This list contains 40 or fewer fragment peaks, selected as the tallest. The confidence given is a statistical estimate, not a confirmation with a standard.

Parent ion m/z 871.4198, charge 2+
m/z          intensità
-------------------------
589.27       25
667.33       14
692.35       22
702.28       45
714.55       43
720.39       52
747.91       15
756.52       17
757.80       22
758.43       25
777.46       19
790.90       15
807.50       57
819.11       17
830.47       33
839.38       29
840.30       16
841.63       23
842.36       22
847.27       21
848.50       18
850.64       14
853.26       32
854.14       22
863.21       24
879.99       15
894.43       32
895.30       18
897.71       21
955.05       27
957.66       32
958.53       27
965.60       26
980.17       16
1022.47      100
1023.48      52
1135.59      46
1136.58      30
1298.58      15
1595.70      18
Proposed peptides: {"VGETGYIGASPM(ox)LESSK": "highly likely"}
PTMs: oxidation on M12 | Formula: C74H120N18O28S | Error: +0.6 ppm | Matched intensity: 53% | Bond coverage: 7 of 16 | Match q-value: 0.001 | Protein: Desiccation-related protein PCC13-62 (KP509_19G026400, A0A8T2SIP3) | Location: 176-192 | Organism: Ceratopteris richardii | Neutral mass: 1740.825 Da | Cleavage: one end was not made by the enzyme
Annotated peaks:
589.27	b6-18
692.35	a7 or y6-18
702.28	b7-18
720.39	b7
777.46	b8
807.50	y7
830.47	b9-18
894.43	y8
895.30	y8 isotope
965.60	y9
1022.47	y10
1023.48	y10 isotope
1135.59	y11
1136.58	y11 isotope
1298.58	y12
1595.70	b16

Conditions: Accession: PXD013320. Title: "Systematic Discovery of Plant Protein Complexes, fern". Organism: Ceratopteris richardii. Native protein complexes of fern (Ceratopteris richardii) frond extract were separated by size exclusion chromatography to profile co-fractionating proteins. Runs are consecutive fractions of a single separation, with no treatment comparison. Experimental condition: run type: fraction series; material: frond extract; extract: native extract, size exclusion chromatography. Digest: trypsin. The instrument in this experiment was Orbitrap Fusion. Fragments were measured at unit resolution, so match them within 0.5 m/z.